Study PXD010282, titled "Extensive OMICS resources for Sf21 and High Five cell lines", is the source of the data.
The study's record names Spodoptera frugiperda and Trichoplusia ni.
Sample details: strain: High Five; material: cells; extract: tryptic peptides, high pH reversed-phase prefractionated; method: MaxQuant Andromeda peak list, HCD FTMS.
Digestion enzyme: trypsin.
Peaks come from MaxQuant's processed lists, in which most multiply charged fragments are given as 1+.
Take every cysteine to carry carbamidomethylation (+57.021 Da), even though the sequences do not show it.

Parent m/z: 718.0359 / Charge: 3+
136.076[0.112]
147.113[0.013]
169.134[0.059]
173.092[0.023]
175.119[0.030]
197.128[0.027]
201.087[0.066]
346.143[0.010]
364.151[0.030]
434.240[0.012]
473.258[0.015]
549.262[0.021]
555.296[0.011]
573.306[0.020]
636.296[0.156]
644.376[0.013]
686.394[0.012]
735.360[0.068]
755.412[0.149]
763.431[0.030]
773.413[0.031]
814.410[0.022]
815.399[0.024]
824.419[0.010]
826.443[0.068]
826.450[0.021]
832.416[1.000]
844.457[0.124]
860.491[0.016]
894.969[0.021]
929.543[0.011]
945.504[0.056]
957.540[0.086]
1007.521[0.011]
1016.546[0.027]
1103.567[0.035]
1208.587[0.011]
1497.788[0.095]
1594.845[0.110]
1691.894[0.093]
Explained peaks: y1 at 175.119; y5 at 549.262; y6 at 636.296; y7 at 735.360; y8 at 832.416; y9 at 945.504; y9(2+) at 473.258; y10 at 1016.546; y11 at 1103.567; y15 at 1497.788; y16 at 1594.845; y17 at 1691.894; y18(2+) at 894.969; b2 at 201.087; b3 at 364.151; y8-18 at 814.410; y8-17 at 815.399; b3-18 at 346.143; a2 at 173.092; int(PV-28) at 169.134; int(PV) at 197.128; int(PPPPPS) at 573.306; Y immonium at 136.076
Top hit: EAYPPPPPSLSALPVSSASER
Confidence in the match: confident
PTMs: none
Calculated monoisotopic mass: 2151.0848 Da
Explained intensity: 77%